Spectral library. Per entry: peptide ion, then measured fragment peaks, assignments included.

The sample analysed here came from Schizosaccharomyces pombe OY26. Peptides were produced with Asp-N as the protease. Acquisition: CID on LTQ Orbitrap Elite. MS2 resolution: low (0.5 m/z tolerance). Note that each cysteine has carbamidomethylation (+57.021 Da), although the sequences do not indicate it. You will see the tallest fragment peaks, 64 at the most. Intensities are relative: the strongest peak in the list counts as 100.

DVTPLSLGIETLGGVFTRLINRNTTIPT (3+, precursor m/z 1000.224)
526.5 / 2 = b5
708.5 / 3 = b7-H2O
773.9 / 3
817.2 / 2
823.3 / 5
851.2 / 4
851.9 / 4
857.3 / 3
869.1 / 2
878.8 / 4
880.2 / 3
880.9 / 12 = y16^2+
889.6 / 5
895.4 / 72 = y25^3+
896.6 / 2
911.5 / 2
916.5 / 4 = y8
917.6 / 2 = y8 iso1
923.1 / 15 = y26-H2O^3+
927.9 / 5
929.1 / 36 = b18^2+ or y26^3+
937.2 / 2 = y17^2+
938.3 / 3
944.3 / 3
955.0 / 2
958.1 / 4
960.6 / 4
963.2 / 7
967.2 / 2
1029.5 / 3 = y9
1030.5 / 2 = y9 iso1
1040.0 / 3
1051.6 / 2
1052.7 / 13
1099.6 / 2
1108.7 / 9 = y20^2+ or b11-H2O
1109.3 / 4
1115.4 / 4
1128.8 / 2
1137.6 / 58 = y21^2+
1141.0 / 2
1169.0 / 2
1177.4 / 2
1178.5 / 3
1194.0 / 15 = y22^2+
1201.8 / 2
1214.6 / 2
1228.4 / 3
1229.0 / 2
1234.5 / 30 = b23^2+
1235.6 / 2
1237.7 / 29 = y23^2+
1275.8 / 2
1285.4 / 12
1294.2 / 9 = y24^2+
1334.1 / 2
1335.6 / 7
1342.0 / 5
1342.6 / 64 = y25^2+
1343.5 / 5
1382.9 / 2
1391.6 / 10 = b26^2+
1392.4 / 100
1393.7 / 7
ID confidence: confident

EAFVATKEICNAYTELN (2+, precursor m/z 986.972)
476.2 / 9 = y4
601.3 / 10 = b6-H2O
621.1 / 8 = y5-H2O
639.2 / 9 = y5
640.2 / 8
659.1 / 14
667.8 / 12 = b12^2+
668.4 / 11
722.1 / 7
724.1 / 6
726.6 / 7
740.5 / 15
747.5 / 9
749.7 / 21
774.1 / 20
782.0 / 12
790.6 / 17
791.3 / 28
800.1 / 20
805.8 / 7
817.4 / 8
824.3 / 11 = y7
834.4 / 8
835.4 / 8
841.6 / 12
846.6 / 18
847.5 / 14
852.3 / 8
855.1 / 14
855.7 / 100
856.4 / 13
864.6 / 51 = b15^2+
876.4 / 10 = b8
898.0 / 10
903.3 / 8
911.6 / 6
912.2 / 42
913.0 / 12
921.2 / 64 = b16^2+
942.4 / 10
949.5 / 11
954.3 / 13
989.4 / 20 = b9
990.6 / 6
1068.5 / 6
1081.7 / 7
1086.9 / 8
1098.5 / 7
1149.4 / 24 = b10
1150.4 / 17 = b10 iso1
1192.5 / 7
1263.4 / 13 = b11
1264.7 / 12
1317.5 / 10 = b12-NH3
1334.6 / 28 = b12
1335.5 / 31
1480.4 / 6 = b13-NH3
1497.6 / 40 = b13
1498.6 / 44 = b13 iso1
1499.8 / 9
1598.7 / 14 = b14
1599.6 / 21
1727.8 / 9 = b15
1728.8 / 13
ID confidence: confident

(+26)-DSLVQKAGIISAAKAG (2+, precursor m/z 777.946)
324.2 / 26 = b3-H2O
342.1 / 35 = b3
441.2 / 21 = b4
504.3 / 24 = y6
510.1 / 30
534.1 / 38
629.2 / 24
696.3 / 29
698.4 / 20
707.3 / 41 = y15^2+
712.4 / 40
718.4 / 27
721.0 / 30
722.0 / 35
726.1 / 27
729.9 / 20
731.5 / 64
732.6 / 31
734.2 / 22
735.2 / 20
738.7 / 25
739.6 / 26
740.3 / 51
740.9 / 61
741.7 / 21
742.4 / 30
744.7 / 33
747.7 / 29
750.2 / 46
751.4 / 34
783.6 / 24
787.4 / 23 = y9
808.1 / 21
825.1 / 54
827.5 / 24
840.2 / 30
844.2 / 27
848.5 / 48
850.0 / 31
853.4 / 21
858.4 / 51 = y10
859.7 / 20
863.6 / 25
871.8 / 25
873.1 / 22
876.3 / 21
878.6 / 100
879.4 / 34
882.1 / 22
885.0 / 40
885.7 / 19
886.6 / 23
897.5 / 26
900.1 / 44
911.5 / 19
919.2 / 20
927.7 / 38
935.0 / 42
938.5 / 24 = b9
939.6 / 21
986.5 / 31 = y11
1012.7 / 31
1114.5 / 23 = y12
1280.6 / 30 = b13
ID confidence: probable